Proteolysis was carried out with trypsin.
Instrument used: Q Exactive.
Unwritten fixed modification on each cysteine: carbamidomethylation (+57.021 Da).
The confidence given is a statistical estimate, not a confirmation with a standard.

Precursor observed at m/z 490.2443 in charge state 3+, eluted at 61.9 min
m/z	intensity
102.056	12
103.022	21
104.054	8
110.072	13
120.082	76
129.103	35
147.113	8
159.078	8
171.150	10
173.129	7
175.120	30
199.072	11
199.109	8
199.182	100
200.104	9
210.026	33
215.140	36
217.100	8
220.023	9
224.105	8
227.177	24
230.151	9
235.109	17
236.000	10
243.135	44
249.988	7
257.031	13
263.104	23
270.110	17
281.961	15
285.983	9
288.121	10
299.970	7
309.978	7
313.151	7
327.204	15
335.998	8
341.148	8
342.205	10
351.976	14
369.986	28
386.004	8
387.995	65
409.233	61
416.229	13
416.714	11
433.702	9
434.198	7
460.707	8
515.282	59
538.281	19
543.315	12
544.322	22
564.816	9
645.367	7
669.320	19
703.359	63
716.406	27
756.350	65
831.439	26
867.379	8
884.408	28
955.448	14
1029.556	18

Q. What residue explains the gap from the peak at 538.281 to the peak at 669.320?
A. Difference 131.039, in line with methionine (M) (residue mass 131.040).

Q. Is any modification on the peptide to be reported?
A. None to report.

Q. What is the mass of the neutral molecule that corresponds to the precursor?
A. Using (m/z − 1.00728) × 3, the mass is 1467.711 Da.

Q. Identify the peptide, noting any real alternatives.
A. LIESAAQSMEPHR - very strong

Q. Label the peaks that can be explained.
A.
199.182: a2
756.350: y6
409.233: y3
175.120: y1
884.408: y7
227.177: b2
538.281: y4
669.320: y5
270.110: ESA-H2O internal
955.448: y8
110.072: H immonium
102.056: E immonium
288.121: ESA internal
433.702: y7-H2O++
104.054: M immonium
867.379: y7-NH3
434.198: y7-NH3++